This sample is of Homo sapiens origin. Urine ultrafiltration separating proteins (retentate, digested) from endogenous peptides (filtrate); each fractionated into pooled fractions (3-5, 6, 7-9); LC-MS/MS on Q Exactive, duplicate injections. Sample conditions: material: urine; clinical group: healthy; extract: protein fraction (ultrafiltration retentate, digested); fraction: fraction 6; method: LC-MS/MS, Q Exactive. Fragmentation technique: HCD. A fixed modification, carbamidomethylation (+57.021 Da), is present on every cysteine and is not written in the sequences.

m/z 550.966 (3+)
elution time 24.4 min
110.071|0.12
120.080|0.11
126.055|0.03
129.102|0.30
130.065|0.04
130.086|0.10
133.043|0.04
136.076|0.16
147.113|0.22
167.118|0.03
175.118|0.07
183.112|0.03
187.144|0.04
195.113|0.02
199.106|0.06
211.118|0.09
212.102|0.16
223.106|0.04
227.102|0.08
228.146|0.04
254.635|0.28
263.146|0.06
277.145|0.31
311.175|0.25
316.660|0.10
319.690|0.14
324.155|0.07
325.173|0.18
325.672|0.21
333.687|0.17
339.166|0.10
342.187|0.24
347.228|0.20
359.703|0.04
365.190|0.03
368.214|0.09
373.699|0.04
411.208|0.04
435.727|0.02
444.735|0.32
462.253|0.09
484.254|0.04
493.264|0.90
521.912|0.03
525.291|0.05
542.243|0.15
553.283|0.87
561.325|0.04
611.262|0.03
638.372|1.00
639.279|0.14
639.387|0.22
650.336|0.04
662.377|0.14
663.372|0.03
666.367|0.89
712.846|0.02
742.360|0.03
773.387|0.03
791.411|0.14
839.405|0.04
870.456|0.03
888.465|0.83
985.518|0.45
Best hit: ARNPNLPPETVDSLK
Estimated confidence: 0.99
PTMs: none | Chemical formula: C71H119N21O24 | Bond coverage: 10 of 14 | From protein: Apolipoprotein D (APOD, P05090) | Residues: 150-164 | Organism: Homo sapiens | Order not shown by the fragments: A1-R2, P4-N5, E9-T10, S13-L14
Fragment annotation: y1 at 147.113, y3 at 347.228, y4 at 462.253, y5 at 561.325, y7 at 791.411, y8 at 888.465, y8 2+ at 444.735, y9 at 985.518, y9 2+ at 493.264, b2 at 228.146, b3 at 342.187, b5 at 553.283, b5 2+ at 277.145, b6 at 666.367, b6 2+ at 333.687, y1-H2O at 129.102, y1-NH3 at 130.086, y8-H2O at 870.456, y8-H2O 2+ at 435.727, y9-H2O 2+ at 484.254, b2-NH3 at 211.118, b6-NH3 2+ at 325.173, b7-NH3 2+ at 373.699, a5 at 525.291, a6 at 638.372, int(PP-CO) at 167.118, int(PP) at 195.113, int(PE-CO) at 199.106, int(NP) at 212.102, int(PE) at 227.102, int(PPE) at 324.155, int(PETVD) at 542.243